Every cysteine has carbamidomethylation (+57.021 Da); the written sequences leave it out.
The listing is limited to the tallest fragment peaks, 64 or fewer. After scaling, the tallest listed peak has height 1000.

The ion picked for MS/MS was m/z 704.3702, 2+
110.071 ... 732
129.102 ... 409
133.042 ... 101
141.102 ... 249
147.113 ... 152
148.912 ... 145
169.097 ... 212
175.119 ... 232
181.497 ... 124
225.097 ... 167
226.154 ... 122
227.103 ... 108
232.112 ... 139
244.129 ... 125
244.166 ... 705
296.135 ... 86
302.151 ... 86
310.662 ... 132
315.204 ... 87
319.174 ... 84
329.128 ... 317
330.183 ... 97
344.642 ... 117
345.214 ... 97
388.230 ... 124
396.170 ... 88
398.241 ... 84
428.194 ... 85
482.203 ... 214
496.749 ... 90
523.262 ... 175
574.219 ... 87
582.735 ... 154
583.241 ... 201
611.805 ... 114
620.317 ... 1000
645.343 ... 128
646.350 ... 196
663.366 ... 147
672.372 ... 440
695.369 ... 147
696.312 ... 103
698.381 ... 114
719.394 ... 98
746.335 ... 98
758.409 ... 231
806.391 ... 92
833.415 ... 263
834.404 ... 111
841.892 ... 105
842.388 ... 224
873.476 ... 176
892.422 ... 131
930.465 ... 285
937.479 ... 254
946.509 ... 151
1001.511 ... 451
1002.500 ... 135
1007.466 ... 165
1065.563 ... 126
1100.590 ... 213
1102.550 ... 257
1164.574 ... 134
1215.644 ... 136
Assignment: KDVQNIFM(+15.99)ATPK (confidence 99%)
Modifications: oxidation on M8
Molecular formula: C62H102N16O19S
Calculated mass: 1406.7228 Da
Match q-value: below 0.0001
Species: Toxoplasma gondii
Labelled peaks: 129.10 = y1-H2O | 147.11 = y1 | 226.15 = y2-H2O | 227.10 = b2-NH3 | 244.13 = b2 | 244.17 = y2 | 315.20 = a3 | 345.21 = y3 | 398.24 = y4-H2O | 496.75 = b8++ | 523.26 = b9-H2O++ | 672.37 = precursor-CH4SO++ | 695.37 = precursor-H2O++ | 698.38 = b6 | 937.48 = y8 | 1164.57 = b10 | 1215.64 = y11-CH4SO

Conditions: The biological source of the sample is Toxoplasma gondii ME49. Digestion enzyme: trypsin. Data acquired on Orbitrap Eclipse.